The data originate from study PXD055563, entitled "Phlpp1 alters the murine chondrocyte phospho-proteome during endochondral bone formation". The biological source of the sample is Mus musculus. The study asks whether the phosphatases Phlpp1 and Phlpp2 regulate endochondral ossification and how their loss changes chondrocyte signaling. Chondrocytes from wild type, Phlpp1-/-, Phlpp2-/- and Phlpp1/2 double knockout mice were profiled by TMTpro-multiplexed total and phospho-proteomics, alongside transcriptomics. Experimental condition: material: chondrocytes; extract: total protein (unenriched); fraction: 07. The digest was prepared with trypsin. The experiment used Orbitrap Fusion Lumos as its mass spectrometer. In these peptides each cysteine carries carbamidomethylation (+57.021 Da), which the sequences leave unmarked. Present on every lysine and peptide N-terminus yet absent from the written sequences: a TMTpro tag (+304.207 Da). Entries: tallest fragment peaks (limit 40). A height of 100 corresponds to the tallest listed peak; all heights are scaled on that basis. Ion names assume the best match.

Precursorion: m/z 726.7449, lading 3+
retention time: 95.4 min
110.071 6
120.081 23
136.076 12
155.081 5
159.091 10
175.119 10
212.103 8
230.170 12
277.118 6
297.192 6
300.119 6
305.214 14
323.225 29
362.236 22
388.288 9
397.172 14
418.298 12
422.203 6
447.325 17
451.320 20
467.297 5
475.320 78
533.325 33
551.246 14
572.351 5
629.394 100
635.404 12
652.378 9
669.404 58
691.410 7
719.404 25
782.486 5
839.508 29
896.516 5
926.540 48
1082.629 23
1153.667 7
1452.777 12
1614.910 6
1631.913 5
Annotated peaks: 175.119 y1, 572.351 y6, 669.404 y7, 782.486 y8, 926.540 y10, 1082.629 y12, 1153.667 y13, 1452.777 y16, 362.236 b1, 475.320 b2, 629.394 b4, 896.516 b7, 652.378 y7-NH3, 447.325 a2, 155.081 int. PG, 212.103 int. PGG, 300.119 int. P(ox)GE, 397.172 int. PP(ox)GE, 422.203 int. PGPP(ox)G, 551.246 int. PGPP(ox)GE, 305.214 intact tag
Ranked matches:
#1 GLPGPP(ox)GEAGVSGLPGGIGLR, 70%
#2 none of these, 30%
Neutral mass: 2177.213 Da